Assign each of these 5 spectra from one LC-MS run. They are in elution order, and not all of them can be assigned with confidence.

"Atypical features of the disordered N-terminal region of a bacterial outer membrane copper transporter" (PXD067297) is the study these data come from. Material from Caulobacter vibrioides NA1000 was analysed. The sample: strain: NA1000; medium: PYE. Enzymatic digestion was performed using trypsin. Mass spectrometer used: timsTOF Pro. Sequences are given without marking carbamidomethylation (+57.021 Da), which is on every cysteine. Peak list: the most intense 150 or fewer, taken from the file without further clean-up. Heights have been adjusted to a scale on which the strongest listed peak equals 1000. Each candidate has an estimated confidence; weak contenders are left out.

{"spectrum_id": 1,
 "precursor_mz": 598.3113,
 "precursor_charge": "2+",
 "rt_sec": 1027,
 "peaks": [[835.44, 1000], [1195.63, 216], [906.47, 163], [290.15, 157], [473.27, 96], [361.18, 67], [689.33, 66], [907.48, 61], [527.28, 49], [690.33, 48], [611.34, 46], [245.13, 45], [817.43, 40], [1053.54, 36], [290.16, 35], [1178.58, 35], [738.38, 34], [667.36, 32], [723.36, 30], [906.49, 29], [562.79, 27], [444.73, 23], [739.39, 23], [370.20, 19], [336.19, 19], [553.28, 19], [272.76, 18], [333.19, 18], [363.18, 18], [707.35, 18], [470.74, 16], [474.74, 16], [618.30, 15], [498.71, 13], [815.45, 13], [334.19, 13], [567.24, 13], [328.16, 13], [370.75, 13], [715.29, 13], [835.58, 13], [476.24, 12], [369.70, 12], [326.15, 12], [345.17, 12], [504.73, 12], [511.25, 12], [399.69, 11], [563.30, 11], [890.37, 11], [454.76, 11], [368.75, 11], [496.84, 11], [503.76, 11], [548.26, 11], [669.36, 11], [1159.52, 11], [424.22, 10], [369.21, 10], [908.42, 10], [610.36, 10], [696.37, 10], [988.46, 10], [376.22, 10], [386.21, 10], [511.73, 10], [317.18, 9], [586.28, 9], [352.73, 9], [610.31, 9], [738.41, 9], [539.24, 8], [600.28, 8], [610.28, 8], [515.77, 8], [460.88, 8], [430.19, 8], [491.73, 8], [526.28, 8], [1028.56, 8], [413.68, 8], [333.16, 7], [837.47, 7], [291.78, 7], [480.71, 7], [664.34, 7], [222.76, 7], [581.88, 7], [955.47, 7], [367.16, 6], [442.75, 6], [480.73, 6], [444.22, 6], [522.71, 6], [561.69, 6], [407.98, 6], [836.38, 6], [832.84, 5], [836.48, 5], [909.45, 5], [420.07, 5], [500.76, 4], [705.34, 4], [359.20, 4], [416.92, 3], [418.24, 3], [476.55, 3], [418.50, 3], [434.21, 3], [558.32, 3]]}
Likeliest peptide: AAFAPAGHPSAAK (99%)
Modified residues: none | Chemical formula: C54H82N16O15
Marked peaks:
376.22 → y4+
473.27 → y5+
667.36 → y7+
738.38 → y8+
369.70 → y8++
835.44 → y9+
906.49 → y10+
1053.54 → y11+
527.28 → y11++
562.79 → y12++
290.15 → b3+
361.18 → b4+
723.36 → b8+
359.20 → y4-NH3+
817.43 → y9-H2O+
444.73 → y10-H2O++
705.34 → b8-H2O+
480.73 → b11-H2O++
333.19 → a4+
563.30 → y12++ iso1
739.39 → y8+ iso1

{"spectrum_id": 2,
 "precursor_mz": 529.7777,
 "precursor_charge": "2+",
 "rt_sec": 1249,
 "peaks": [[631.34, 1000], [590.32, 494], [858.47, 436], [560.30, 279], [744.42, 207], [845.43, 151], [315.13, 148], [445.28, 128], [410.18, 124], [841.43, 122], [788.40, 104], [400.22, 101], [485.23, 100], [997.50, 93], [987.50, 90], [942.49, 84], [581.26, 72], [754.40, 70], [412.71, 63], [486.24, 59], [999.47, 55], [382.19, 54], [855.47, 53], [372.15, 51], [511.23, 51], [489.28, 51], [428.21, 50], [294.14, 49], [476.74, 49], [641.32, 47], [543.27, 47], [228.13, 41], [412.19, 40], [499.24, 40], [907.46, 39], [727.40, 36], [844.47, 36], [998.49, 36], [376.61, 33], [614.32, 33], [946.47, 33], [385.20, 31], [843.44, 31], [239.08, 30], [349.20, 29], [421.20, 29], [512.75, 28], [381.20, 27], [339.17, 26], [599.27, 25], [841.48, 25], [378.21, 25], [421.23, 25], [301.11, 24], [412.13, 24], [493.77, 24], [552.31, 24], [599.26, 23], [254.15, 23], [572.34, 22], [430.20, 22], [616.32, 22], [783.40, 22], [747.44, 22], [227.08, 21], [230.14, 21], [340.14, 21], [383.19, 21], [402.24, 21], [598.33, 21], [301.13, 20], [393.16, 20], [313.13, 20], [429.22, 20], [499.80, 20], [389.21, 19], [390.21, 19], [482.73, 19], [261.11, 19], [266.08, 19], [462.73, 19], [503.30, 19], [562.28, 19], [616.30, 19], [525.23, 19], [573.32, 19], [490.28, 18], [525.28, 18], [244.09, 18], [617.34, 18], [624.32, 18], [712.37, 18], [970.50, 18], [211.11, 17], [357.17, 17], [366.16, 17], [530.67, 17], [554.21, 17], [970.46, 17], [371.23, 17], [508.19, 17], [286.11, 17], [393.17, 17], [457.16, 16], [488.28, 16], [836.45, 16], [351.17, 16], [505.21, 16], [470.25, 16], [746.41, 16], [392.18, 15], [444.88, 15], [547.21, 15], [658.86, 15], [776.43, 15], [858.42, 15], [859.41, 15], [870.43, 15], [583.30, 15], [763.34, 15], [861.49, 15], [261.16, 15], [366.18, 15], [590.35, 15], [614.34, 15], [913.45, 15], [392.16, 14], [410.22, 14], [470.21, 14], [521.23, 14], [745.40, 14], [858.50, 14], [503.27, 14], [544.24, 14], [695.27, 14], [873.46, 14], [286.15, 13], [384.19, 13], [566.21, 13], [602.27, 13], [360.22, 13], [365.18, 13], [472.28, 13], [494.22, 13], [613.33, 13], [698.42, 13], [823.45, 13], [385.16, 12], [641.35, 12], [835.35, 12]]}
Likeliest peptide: AENLADGQLK (99%)
Modified residues: none | Chemical formula: C44H75N13O17
Marked peaks:
560.30 → y5+
631.34 → y6+
744.42 → y7+
858.47 → y8+
987.50 → y9+
315.13 → b3+
428.21 → b4+
371.23 → y3-NH3+
613.33 → y6-H2O+
614.32 → y6-NH3+
727.40 → y7-NH3+
841.43 → y8-NH3+
421.23 → y8-NH3++
400.22 → a4+
228.13 → internal NL
244.09 → internal EN
339.17 → internal ENL-H2O
357.17 → internal ENL
372.15 → internal ADGQ
429.22 → b4+ iso1

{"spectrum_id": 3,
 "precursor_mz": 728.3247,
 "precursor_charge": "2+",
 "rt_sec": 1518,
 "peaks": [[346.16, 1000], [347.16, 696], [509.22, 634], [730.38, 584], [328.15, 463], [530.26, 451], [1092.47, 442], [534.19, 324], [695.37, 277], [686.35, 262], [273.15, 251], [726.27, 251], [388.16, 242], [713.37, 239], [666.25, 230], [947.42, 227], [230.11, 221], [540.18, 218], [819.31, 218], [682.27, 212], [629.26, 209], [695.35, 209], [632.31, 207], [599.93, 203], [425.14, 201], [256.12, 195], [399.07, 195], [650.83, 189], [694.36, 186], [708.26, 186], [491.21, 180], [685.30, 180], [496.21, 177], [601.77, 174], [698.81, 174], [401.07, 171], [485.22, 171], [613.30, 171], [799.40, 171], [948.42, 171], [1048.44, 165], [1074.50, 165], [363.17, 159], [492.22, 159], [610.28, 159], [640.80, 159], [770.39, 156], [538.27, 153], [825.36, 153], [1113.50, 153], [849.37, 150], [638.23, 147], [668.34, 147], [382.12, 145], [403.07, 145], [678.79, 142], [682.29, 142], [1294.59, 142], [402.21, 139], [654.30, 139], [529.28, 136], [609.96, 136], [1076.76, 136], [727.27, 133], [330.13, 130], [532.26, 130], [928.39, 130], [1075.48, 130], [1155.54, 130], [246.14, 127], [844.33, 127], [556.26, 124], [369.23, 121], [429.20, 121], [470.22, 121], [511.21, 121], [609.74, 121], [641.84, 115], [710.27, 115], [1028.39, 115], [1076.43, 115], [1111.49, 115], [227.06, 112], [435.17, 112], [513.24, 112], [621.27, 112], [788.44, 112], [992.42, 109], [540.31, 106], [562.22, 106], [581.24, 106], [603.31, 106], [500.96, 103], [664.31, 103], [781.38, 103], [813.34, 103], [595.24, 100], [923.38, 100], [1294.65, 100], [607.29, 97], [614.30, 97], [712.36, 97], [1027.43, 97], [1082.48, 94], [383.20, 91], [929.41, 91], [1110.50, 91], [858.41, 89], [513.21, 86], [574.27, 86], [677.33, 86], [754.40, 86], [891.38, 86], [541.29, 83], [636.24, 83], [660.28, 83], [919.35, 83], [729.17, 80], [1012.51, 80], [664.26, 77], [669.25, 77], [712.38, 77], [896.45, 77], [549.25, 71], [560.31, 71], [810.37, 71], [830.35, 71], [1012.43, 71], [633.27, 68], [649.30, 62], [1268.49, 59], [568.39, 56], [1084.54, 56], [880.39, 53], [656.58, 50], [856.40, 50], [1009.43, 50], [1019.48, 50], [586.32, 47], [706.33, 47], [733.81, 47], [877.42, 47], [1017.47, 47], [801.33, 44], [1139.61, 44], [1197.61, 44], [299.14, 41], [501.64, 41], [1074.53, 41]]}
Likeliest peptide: GSGVQTTVGCYPTE (80%)
Marked peaks:
346.16 → y3+
509.22 → y4+
669.25 → y5+
726.27 → y6+
825.36 → y7+
1027.43 → y9+
429.20 → b5+
530.26 → b6+
730.38 → b8+
947.42 → b10+
1110.50 → b11+
328.15 → y3-H2O+
491.21 → y4-H2O+
708.26 → y6-H2O+
1009.43 → y9-H2O+
513.24 → b6-NH3+
613.30 → b7-H2O+
712.36 → b8-H2O+
929.41 → b10-H2O+
1092.47 → b11-H2O+
1082.48 → a11+
614.30 → b7-H2O+ iso1
727.27 → y6+ iso1
948.42 → b10+ iso1

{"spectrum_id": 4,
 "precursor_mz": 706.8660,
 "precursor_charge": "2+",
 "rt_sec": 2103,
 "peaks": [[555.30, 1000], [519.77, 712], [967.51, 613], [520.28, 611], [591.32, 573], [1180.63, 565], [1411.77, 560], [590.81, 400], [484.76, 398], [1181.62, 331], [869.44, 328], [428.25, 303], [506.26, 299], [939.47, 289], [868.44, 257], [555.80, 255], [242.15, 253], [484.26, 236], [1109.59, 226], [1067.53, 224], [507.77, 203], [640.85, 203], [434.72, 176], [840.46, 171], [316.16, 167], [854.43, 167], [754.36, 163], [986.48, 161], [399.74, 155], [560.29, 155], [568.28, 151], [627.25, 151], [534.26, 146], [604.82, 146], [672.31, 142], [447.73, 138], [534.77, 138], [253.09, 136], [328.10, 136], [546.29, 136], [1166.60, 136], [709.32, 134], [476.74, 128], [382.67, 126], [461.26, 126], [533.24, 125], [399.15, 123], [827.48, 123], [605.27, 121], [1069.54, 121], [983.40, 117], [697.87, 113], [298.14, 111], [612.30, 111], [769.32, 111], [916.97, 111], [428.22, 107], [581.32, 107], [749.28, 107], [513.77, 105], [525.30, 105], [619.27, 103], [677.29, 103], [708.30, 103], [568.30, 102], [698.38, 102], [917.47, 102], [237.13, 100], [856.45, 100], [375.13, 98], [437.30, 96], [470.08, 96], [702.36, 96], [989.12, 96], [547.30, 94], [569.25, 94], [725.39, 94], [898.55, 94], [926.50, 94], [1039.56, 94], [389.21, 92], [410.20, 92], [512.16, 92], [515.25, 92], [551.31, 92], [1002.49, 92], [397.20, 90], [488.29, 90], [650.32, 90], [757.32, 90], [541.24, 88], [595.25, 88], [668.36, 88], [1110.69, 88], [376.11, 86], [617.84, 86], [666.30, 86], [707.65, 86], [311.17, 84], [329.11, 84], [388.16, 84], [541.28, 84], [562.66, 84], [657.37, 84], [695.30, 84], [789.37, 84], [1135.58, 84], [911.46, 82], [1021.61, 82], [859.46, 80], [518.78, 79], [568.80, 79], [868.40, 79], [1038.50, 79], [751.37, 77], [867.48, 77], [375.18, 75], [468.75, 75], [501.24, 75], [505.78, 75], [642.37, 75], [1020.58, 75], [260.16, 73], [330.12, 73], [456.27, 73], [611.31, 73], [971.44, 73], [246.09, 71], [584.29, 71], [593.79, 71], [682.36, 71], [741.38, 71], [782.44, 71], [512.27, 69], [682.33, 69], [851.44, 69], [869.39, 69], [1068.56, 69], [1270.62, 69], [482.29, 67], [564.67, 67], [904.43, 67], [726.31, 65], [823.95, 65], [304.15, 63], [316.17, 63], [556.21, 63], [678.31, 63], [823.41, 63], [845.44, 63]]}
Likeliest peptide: LKDAPDDLVAAAVD (99%)
Modified residues: none | Chemical formula: C61H101N15O23
Marked peaks:
304.15 → y3+
375.18 → y4+
650.32 → y13++
428.25 → b4+
525.30 → b5+
868.44 → b8+
434.72 → b8++
967.51 → b9+
484.26 → b9++
519.77 → b10++
1109.59 → b11+
555.30 → b11++
1180.63 → b12+
590.81 → b12++
428.22 → y5-H2O+
1038.50 → y11-H2O+
546.29 → b11-H2O++
697.87 → precursor-H2O++
399.15 → internal DAPD
520.28 → b10++ iso1
555.80 → b11++ iso1
591.32 → b12++ iso1

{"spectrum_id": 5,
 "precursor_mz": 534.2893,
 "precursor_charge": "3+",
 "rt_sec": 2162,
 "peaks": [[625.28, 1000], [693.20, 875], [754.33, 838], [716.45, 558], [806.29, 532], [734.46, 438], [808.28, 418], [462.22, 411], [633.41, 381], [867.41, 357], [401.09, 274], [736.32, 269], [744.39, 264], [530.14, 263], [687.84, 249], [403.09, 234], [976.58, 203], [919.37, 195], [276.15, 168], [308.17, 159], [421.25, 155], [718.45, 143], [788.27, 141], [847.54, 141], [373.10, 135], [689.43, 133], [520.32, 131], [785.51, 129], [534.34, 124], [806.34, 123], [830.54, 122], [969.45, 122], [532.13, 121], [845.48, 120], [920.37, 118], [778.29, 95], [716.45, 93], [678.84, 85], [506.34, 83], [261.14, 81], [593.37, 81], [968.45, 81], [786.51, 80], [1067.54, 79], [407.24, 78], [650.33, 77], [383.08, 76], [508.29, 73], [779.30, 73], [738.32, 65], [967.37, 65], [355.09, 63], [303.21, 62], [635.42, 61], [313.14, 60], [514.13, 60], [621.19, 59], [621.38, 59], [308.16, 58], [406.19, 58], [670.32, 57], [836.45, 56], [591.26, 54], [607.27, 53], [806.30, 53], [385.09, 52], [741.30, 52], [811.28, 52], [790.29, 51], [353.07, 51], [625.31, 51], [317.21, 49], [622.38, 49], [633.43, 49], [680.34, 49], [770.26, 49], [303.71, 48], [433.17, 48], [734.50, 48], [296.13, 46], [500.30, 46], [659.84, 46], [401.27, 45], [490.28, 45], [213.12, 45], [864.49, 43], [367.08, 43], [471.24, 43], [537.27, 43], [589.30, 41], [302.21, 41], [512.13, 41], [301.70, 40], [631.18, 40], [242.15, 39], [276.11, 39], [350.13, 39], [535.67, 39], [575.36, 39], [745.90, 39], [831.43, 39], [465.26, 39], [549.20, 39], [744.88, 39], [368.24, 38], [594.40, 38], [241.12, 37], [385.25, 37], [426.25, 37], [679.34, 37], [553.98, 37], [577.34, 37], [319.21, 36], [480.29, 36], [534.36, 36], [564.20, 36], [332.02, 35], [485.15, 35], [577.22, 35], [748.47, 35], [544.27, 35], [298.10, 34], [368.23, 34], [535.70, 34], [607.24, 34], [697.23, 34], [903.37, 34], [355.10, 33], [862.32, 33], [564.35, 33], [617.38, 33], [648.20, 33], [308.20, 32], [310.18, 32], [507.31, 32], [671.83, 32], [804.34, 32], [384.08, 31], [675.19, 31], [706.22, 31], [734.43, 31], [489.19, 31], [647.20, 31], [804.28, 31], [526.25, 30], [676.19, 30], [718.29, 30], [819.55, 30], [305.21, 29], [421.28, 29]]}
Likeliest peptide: LLGHLVTLQ[+0.9840]YGEEK (99%)
Modified residues: deamidation on Q9 | Chemical formula: C73H117N17O23
Marked peaks:
276.15 → y2+
462.22 → y4+
625.28 → y5+
313.14 → y5++
754.33 → y6+
867.41 → y7+
968.45 → y8+
1067.54 → y9+
687.84 → y12++
744.39 → y13++
421.25 → b4+
633.41 → b6+
317.21 → b6++
734.46 → b7+
847.54 → b8+
976.58 → b9+
607.27 → y5-H2O+
736.32 → y6-H2O+
650.33 → y11-H2O++
678.84 → y12-H2O++
308.20 → b6-H2O++
716.45 → b7-H2O+
819.55 → a8+
407.24 → internal GHLV
679.34 → y12-H2O++ iso1